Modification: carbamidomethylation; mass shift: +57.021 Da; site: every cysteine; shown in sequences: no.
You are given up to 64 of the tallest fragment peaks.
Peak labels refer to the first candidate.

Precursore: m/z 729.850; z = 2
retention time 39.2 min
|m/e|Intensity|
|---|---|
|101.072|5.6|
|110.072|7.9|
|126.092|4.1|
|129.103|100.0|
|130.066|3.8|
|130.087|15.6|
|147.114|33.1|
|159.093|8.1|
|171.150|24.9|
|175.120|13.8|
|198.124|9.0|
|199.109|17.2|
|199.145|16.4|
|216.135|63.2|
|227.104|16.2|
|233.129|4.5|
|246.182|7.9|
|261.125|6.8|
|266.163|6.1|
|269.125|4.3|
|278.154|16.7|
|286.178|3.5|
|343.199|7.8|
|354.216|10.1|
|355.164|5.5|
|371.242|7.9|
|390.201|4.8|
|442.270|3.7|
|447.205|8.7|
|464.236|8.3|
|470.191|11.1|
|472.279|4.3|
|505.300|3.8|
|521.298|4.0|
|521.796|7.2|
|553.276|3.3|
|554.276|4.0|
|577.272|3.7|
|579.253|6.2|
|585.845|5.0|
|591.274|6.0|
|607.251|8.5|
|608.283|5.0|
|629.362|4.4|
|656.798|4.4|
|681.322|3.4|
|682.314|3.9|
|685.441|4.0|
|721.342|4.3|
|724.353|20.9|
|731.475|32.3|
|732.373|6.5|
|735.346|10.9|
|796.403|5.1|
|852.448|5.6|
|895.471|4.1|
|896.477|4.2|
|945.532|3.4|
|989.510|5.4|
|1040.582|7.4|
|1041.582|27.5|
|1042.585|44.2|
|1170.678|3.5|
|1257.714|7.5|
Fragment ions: {"147.114": "y1 +K", "278.154": "y2 +M", "464.236": "y3 +W", "724.353": "y5 +PY", "852.448": "y6 +K", "989.510": "y7 +H", "681.322": "y10++ +EQD", "227.104": "b2 +PE", "355.164": "b3 +Q", "470.191": "b4 +D", "607.251": "b5 +H", "735.346": "b6 +K", "591.274": "b9++ +PYW", "656.798": "b10++ +M", "129.103": "y1-H2O", "130.087": "y1-NH3", "261.125": "y2-NH3", "447.205": "y3-NH3", "608.283": "y9-NH3++", "199.109": "a2", "579.253": "a5", "721.342": "precursor-NH3++", "101.072": "immonium Q", "110.072": "immonium H", "159.093": "immonium W"}
First choice: PEQDHKPYWMK
Certainty: 99%
Modified residues: none
Chemical formula: C67H95N17O18S
Intensity explained: 47%
Bond coverage: 9 of 10
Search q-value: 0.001
Source protein: Cytochrome c oxidase subunit 4, mitochondrial (COX4, Q5ALV5)
Observed mass: 1457.685 Da
Specificity: one end was not made by the enzyme

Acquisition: The biological source of the sample is Candida albicans. Conditions of this sample: material: isolated mitochondria; extract: FASP trypsin digest. Enzyme used for proteolysis: trypsin. The mass spectrometer used was LTQ Orbitrap Elite, with HCD as the fragmentation method.